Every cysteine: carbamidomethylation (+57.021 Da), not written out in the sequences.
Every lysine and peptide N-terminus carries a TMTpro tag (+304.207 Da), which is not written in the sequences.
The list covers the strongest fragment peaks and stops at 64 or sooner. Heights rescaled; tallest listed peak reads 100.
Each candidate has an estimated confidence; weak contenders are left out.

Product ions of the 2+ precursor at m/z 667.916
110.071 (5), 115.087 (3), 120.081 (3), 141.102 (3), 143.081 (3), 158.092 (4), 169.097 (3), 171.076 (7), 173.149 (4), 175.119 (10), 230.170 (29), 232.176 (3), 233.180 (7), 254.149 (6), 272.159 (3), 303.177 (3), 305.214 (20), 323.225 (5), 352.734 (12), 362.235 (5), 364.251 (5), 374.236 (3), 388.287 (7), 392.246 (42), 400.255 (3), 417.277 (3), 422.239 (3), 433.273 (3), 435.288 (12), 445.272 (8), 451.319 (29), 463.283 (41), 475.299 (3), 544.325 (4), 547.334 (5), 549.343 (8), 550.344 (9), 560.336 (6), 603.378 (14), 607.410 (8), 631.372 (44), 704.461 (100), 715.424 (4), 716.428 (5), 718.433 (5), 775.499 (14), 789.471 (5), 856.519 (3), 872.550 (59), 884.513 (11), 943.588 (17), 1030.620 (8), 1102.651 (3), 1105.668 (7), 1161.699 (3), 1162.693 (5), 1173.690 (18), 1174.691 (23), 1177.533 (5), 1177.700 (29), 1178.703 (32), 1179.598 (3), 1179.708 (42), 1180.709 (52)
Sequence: ASPAPVGK
Assignment confidence: likely
Close rivals: n/a
Neutral mass: 1333.817 Da
Peaks accounted for:
110.071 5 unassigned
115.087 3 unassigned
120.081 3 unassigned
141.102 3 int PA-CO
143.081 3 unassigned
158.092 4 unassigned
169.097 3 int PA
171.076 7 unassigned
173.149 4 unassigned
175.119 10 unassigned
230.170 29 unassigned
232.176 3 unassigned
233.180 7 unassigned
254.149 6 int PVG
272.159 3 unassigned
303.177 3 unassigned
305.214 20 intact tag
323.225 5 unassigned
352.734 12 y4(2+)
362.235 5 unassigned
364.251 5 unassigned
374.236 3 unassigned
388.287 7 unassigned
392.246 42 unassigned
400.255 3 unassigned
417.277 3 unassigned
422.239 3 int PAPVG
433.273 3 unassigned
435.288 12 a2
445.272 8 b2-H2O
451.319 29 y1
463.283 41 b2
475.299 3 unassigned
544.325 4 unassigned
547.334 5 unassigned
549.343 8 unassigned
550.344 9 unassigned
560.336 6 b3
603.378 14 a4
607.410 8 y3
631.372 44 b4
704.461 100 y4
715.424 4 unassigned
716.428 5 unassigned
718.433 5 unassigned
775.499 14 y5
789.471 5 unassigned
856.519 3 a7
872.550 59 y6
884.513 11 b7
943.588 17 unassigned
1030.620 8 unassigned
1102.651 3 unassigned
1105.668 7 unassigned
1161.699 3 unassigned
1162.693 5 unassigned
1173.690 18 unassigned
1174.691 23 unassigned
1177.533 5 unassigned
1177.700 29 unassigned
1178.703 32 unassigned
1179.598 3 unassigned
1179.708 42 unassigned
1180.709 52 unassigned

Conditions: The analysed material came from Homo sapiens. Cleavage enzyme: trypsin. Run on Orbitrap Exploris 480, fragmented with HCD.